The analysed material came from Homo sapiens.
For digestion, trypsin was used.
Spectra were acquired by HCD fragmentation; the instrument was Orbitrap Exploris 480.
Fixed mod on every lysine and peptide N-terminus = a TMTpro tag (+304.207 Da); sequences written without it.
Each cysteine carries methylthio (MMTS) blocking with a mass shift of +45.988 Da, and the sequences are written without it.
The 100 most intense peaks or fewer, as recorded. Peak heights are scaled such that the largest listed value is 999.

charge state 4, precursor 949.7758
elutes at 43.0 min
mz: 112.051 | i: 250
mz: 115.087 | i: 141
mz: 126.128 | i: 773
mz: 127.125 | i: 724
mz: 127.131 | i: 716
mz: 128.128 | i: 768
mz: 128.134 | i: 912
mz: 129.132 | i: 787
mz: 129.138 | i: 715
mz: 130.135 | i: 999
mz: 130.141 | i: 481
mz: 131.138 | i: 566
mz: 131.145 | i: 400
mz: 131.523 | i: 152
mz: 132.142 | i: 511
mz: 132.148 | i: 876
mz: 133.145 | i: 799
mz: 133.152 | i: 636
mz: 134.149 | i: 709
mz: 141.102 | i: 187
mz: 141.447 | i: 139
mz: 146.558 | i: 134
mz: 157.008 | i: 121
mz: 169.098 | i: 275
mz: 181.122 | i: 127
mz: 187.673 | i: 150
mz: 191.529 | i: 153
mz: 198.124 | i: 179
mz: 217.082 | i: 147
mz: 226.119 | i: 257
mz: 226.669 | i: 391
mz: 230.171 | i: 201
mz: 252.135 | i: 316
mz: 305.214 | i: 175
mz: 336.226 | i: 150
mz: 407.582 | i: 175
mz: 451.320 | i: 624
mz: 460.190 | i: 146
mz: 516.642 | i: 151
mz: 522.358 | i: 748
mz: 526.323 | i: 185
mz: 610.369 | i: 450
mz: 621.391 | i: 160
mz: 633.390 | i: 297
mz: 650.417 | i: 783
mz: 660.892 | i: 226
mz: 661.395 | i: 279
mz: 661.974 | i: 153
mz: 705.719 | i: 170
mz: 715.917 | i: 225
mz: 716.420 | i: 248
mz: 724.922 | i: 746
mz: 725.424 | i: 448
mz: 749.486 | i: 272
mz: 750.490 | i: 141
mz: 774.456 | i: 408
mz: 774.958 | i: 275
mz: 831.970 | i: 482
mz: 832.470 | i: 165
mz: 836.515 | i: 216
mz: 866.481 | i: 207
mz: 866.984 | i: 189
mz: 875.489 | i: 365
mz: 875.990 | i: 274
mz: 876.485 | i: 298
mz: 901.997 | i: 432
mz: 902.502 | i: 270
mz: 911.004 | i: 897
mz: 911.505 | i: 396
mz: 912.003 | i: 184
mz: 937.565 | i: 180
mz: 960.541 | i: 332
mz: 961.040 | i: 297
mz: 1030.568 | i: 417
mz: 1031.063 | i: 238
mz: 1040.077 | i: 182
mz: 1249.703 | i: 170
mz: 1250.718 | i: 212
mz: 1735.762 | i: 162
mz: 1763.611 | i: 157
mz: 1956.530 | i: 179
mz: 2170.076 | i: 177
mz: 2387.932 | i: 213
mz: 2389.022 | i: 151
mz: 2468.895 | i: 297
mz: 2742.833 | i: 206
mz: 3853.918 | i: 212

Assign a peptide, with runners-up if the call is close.
KQEGPATQVDSAVGTLPATSPQSTSVQAK, probability 0.99

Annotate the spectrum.
ion	m/z
tag reporter	126.128
tag reporter	127.125
tag reporter	127.131
tag reporter	128.128
tag reporter	128.134
tag reporter	129.132
tag reporter	129.138
tag reporter	130.135
tag reporter	130.141
tag reporter	131.138
tag reporter	131.145
tag reporter	132.142
tag reporter	132.148
tag reporter	133.145
tag reporter	133.152
tag reporter	134.149
internal PA-CO	141.102
internal PA	169.098
internal PQ-CO	198.124
internal PQ	226.119
whole tag	305.214
y1	451.320
y2	522.358
b4^2	526.323
b6^2	610.369
y3-NH3	633.390
y3	650.417
b7^2	660.892
b7^2 M+1	661.395
b8-H2O^2	715.917
b8-H2O^2 M+1	716.420
b8^2	724.922
b8^2 M+1	725.424
y4	749.486
y4 M+1	750.490
b9^2	774.456
b9^2 M+1	774.958
b10^2	831.970
b10^2 M+1	832.470
y5	836.515
b11-H2O^2	866.481
b11-H2O^2 M+1	866.984
b11^2	875.489
b11^2 M+1	875.990
b11^2 M+2	876.485
b12-H2O^2	901.997
b12-H2O^2 M+1	902.502
b12^2	911.004
b12^2 M+1	911.505
b12^2 M+2	912.003
y6	937.565
b13^2	960.541
b13^2 M+1	961.040
b15-H2O^2	1030.568
b15-H2O^2 M+1	1031.063
y9	1249.703
y9 M+1	1250.718

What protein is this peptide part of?
Isoform 6 of Treacle protein (TCOF1, Q13428-6), residues 1054 to 1082.